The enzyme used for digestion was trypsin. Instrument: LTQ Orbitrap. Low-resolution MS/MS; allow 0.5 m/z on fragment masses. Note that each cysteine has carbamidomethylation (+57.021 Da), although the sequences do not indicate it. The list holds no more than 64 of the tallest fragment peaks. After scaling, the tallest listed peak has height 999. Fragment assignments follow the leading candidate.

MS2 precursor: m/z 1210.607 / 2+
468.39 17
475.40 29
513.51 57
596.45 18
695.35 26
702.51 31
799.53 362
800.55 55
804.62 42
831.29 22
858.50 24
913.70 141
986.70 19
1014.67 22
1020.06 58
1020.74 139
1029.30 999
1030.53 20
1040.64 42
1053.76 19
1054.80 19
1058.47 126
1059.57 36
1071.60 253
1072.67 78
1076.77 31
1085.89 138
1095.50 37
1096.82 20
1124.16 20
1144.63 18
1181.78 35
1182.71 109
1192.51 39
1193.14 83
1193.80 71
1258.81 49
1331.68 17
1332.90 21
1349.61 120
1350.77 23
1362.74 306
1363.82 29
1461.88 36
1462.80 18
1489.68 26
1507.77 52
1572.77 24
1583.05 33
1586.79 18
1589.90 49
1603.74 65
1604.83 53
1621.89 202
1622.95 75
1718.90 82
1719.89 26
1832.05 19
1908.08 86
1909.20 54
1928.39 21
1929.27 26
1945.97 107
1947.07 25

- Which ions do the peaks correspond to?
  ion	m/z
y4	475.40
y7	799.53
y7 M+1	800.55
y8	913.70
y9	1014.67
y18-H2O^2	1020.06
y18^2	1029.30
b9-H2O	1040.64
b9	1058.47
b9 M+1	1059.57
y10	1071.60
y10 M+1	1072.67
y19^2	1085.89
y11-H2O	1181.78
y11-NH3	1182.71
b11-H2O	1331.68
b11	1349.61
b11 M+1	1350.77
y12	1362.74
y12 M+1	1363.82
y13	1461.88
y13 M+1	1462.80
b13-H2O	1489.68
b13	1507.77
y14-NH3	1572.77
y14	1589.90
b14-H2O	1603.74
b14	1621.89
b14 M+1	1622.95
y15 or b15	1718.90
b17	1945.97
b17 M+1	1947.07

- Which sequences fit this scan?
  1. SYIPQIEQVYQGTNPNIQEAK (99%)